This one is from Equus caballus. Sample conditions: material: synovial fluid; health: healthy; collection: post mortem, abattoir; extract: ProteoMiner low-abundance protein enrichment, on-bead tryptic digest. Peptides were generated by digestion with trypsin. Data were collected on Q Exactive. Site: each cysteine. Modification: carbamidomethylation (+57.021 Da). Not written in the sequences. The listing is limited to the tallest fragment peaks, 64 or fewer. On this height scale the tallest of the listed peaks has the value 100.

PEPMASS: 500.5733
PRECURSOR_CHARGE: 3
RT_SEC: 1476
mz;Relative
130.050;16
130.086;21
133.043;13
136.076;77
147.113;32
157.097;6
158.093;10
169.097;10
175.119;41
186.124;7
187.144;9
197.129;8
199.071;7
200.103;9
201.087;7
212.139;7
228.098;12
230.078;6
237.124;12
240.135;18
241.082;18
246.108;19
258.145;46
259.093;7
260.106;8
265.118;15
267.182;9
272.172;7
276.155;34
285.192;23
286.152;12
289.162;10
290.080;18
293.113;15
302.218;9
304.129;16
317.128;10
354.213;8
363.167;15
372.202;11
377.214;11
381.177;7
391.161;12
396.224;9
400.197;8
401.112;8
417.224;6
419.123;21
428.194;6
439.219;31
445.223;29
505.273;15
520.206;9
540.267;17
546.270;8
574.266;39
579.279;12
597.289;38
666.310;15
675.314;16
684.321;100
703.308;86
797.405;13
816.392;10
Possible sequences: {"KGVCEEISGTYEK": "confident"}
Molecular formula: C63H102N16O24S
Calculated mass: 1498.6974 Da
Error: +0.5 ppm
Protein match: Protein AMBP (AMBP, A0A5F5PEG5)
Location: 88-100
Species: Equus caballus
Neutral mass: 1498.698 Da
Residues the ladder does not order: K1-G2
Assigned peaks:
y1-NH3 130.086
Imm-C(cam) 133.043
Imm-Y 136.076
y1 147.113
int. GV 157.097
b2-NH3 169.097
b2 186.124
int. SGT-H2O 228.098
int. TY-CO 237.124
int. EE-H2O 241.082
int. SGT 246.108
y2-H2O 258.145
int. EE 259.093
int. VC 260.106
int. TY 265.118
b3-H2O 267.182
y2 276.155
b3 285.192
int. CE 290.080
int. YE 293.113
int. GVC 317.128
int. CEE-H2O 401.112
int. CEE 419.123
b4-NH3 428.194
y3 439.219
b4 445.223
y4 540.267
a5 546.270
b5 574.266
y5-H2O 579.279
y5 597.289
y6-H2O 666.310
a6 675.314
y6 684.321
b6 703.308
y7 797.405
b7 816.392